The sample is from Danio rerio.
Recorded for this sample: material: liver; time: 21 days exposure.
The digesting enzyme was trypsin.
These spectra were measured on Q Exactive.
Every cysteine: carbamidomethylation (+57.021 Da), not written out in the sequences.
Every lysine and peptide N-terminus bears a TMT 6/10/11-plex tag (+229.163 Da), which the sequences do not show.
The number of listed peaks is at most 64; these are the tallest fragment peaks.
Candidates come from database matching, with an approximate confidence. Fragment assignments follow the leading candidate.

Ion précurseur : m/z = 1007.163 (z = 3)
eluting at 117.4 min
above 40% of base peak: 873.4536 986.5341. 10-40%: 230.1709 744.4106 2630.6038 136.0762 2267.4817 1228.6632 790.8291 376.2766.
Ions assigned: {"376.2766": "y1+ +K", "744.4106": "b5+", "873.4536": "b6+ +E", "986.5341": "b7+ +I", "1228.6632": "b9+ +LE", "136.0762": "imm(Y)", "230.1709": "whole tag"}
Best hit: LNSAEEILEQADYLYSCGETQK (weak)
Observed mass: 3018.467 Da